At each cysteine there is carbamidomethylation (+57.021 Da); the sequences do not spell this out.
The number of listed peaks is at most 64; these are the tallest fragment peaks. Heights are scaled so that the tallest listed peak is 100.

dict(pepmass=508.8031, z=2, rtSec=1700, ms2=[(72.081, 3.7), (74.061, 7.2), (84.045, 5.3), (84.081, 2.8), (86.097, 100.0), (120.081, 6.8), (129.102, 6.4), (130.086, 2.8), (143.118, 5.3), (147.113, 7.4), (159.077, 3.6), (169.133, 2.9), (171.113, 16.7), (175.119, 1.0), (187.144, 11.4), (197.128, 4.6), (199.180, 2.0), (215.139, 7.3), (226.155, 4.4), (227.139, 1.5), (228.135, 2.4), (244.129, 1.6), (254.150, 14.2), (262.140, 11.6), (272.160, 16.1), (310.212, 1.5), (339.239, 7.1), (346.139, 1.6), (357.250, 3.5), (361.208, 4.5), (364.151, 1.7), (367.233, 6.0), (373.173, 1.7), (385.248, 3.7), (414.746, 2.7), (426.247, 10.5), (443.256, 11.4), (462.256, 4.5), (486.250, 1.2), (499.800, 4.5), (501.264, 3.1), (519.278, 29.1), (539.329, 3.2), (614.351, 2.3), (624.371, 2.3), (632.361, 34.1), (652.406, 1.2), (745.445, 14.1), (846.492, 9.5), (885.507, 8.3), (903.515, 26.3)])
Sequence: IGTLLGTVDK
Estimated confidence: 99%
Other contenders: n/a
PTMs: none
Calculated mass: 1015.5914 Da
Mass error: +0.3 ppm
Cleavages seen: 9 of 9
Organism: Homo sapiens
Peak identities: 72.081 = imm. V, 74.061 = imm. T, 84.081 = imm. K-17, 86.097 = imm. L/I, 129.102 = y1-18, 130.086 = y1-17, 143.118 = a2, 147.113 = y1, 159.077 = int(GT), 171.113 = b2, 187.144 = int(TL-28), 197.128 = int(TL-18), 215.139 = int(TL), 244.129 = y2-18, 254.150 = b3-18, 262.140 = y2, 272.160 = b3, 357.250 = a4, 361.208 = y3, 367.233 = b4-18, 373.173 = int(GTVD), 385.248 = b4, 414.746 = y8-18(2+), 443.256 = y9-18(2+), 462.256 = y4, 499.800 = precursor-18(2+), 501.264 = y5-18, 519.278 = y5, 614.351 = y6-18, 632.361 = y6, 745.445 = y7, 846.492 = y8, 885.507 = y9-18, 903.515 = y9

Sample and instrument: organism=Homo sapiens. Recorded for this sample: run type: fraction series; strain: Hep3B; material: cells; health: hepatocellular carcinoma; method: Q Exactive, data-dependent LC-MS/MS; fraction: fraction 9. Method used for fragmentation: HCD.